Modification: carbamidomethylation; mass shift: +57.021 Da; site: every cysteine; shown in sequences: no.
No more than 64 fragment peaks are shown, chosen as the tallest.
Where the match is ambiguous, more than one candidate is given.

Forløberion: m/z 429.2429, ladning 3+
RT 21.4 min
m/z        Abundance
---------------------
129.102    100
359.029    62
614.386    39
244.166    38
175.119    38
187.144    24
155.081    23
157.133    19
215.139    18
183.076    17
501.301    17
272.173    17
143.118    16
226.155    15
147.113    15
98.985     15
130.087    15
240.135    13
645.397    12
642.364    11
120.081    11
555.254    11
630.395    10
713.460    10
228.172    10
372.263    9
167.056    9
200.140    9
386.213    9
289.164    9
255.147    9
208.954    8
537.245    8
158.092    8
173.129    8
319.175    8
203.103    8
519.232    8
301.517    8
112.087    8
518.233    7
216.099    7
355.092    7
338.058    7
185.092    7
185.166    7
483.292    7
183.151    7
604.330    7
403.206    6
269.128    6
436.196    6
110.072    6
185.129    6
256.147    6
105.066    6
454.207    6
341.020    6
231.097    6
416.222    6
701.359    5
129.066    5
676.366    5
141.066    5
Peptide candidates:
- QAGGGTTVLEKPK, probability 99%
Calculated mass: 1284.7038 Da | Precursor mass error: +2.4 ppm | Matched intensity: 36% | Cleavages seen: 6 of 12 | Observed mass: 1284.707 Da | Order not shown by the fragments: Q1-T7
Matched peaks: 129.102 = y1-H2O; 130.087 = y1-NH3; 147.113 = y1; 183.076 = b2-NH3; 216.099 = internal GGT; 226.155 = y2-H2O; 244.166 = y2; 372.263 = y3; 454.207 = b6-H2O; 483.292 = y4-H2O; 501.301 = y4; 555.254 = b7-H2O; 614.386 = y5; 713.460 = y6

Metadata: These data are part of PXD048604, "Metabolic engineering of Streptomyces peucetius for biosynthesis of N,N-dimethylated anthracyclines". Sample species: Streptomyces peucetius subsp. caesius. The peptides come from proteins digested with trypsin. Run on Q Exactive HF, fragmented with HCD.